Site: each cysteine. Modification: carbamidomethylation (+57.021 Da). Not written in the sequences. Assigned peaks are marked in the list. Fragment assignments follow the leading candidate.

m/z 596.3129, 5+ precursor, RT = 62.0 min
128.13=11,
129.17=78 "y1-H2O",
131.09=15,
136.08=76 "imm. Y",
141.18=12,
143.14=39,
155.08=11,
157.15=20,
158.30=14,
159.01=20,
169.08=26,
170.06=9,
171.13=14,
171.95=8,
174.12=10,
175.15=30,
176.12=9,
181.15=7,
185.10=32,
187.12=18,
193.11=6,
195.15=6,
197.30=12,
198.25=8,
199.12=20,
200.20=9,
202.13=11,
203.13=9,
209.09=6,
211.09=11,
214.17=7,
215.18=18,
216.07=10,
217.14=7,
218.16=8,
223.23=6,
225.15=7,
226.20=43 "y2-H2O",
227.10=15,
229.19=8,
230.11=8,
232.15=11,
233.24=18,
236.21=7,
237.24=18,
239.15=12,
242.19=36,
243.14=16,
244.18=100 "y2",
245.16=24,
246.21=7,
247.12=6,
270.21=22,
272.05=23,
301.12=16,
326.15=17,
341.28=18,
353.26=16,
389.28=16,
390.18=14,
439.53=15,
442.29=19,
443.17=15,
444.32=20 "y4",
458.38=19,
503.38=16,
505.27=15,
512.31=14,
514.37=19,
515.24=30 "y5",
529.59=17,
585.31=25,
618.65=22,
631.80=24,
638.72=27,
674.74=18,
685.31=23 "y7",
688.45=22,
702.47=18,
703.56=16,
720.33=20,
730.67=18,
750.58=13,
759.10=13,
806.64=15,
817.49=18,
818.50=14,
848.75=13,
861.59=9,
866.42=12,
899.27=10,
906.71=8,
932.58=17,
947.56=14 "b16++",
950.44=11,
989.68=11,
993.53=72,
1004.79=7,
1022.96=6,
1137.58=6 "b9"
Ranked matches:
  YTELRPFVMHINHTGPQLSAGLAAEPK (confidence 90%)
Chemical formula: C134H209N37O38S
Theoretical neutral mass: 2976.5280 Da
Precursor mass error: +0.0 ppm
Intensity explained: 22%
Backbone bonds with an ion: 6 of 26
Protein match: Phosphoglycerate mutase family protein (MSMEG_4193, A0QZY4)
Order not fixed by the main ion series: Y1-M9, H10-P16, Q17-A20, G21-L22, A24-E25, P26-K27

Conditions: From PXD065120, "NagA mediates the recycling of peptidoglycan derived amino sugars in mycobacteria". Source organism: Mycolicibacterium smegmatis. Sample conditions: material: whole cells; medium: Middlebrook 7H9; time: mid-exponential phase (OD600 0.8); genotype: wild type. Enzyme: trypsin. Data acquired on Orbitrap Fusion. Expect fragment mass errors of up to 0.5 m/z.